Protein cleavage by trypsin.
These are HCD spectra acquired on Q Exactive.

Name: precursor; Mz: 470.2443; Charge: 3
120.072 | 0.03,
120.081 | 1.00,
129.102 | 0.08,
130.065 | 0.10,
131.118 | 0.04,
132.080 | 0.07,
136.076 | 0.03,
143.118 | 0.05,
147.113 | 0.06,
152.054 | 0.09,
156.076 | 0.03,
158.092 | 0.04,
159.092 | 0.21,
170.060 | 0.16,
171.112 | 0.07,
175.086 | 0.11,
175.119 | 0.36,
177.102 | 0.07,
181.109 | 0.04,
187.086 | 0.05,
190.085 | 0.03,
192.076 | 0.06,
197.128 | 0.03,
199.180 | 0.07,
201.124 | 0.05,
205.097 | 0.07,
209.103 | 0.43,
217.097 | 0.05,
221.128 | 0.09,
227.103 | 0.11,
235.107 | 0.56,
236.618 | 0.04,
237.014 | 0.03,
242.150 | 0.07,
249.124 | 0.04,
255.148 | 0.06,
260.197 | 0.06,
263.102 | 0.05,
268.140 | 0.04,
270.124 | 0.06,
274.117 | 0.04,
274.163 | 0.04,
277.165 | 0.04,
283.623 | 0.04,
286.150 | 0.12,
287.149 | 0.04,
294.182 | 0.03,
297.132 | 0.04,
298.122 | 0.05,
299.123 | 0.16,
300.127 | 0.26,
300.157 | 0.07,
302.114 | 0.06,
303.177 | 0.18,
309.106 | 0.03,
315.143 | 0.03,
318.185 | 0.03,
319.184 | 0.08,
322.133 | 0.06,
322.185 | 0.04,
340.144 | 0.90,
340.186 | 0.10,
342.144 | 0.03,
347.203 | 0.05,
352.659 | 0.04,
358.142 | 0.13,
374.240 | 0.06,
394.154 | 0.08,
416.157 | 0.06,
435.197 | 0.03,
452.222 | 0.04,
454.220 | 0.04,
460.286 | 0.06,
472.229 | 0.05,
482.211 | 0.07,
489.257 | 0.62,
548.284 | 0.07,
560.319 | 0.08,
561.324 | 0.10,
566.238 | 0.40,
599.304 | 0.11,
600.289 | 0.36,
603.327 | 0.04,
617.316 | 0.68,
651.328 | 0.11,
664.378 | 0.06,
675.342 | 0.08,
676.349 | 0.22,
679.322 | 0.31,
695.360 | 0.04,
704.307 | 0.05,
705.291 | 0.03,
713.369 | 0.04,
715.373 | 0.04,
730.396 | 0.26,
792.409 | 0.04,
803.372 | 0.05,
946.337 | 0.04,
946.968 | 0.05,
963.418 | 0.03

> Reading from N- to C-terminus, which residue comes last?
R, arginine.

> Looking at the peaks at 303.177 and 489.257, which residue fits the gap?
Gap: 186.080 | Match: tryptophan (W) | Residue mass: 186.079

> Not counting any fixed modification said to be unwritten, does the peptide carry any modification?
No, none.

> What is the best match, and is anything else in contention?
AHMPEILQWQR (firm, 99%)

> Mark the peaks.
340.14	b3
617.32	y4
489.26	y3
209.10	b2
566.24	b5
175.12	y1
600.29	y4-NH3
679.32	b6
730.40	y5
159.09	imm. W
303.18	y2
358.14	int(MPE)
286.15	y2-NH3
599.30	y4-H2O
227.10	int(PE)
651.33	a6
340.19	int(PEI)
242.15	int(LQ)
322.13	b3-H2O
472.23	y3-NH3
287.15	int(QW-CO)
181.11	a2
792.41	b7
158.09	y1-NH3
236.62	y3-NH3++
283.62	b5++
452.22	b8-NH3++
713.37	y5-NH3
315.14	int(QW)

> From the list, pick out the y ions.
y1, y2, y3, y4 and y5.

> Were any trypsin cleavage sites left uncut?
No.

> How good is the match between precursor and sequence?
With a calculated m/z of 470.2433, the error comes to +2.1 ppm.

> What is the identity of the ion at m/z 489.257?
The signal at m/z 489.257 corresponds to y3, namely the last 3 residues (WQR), charge 1+.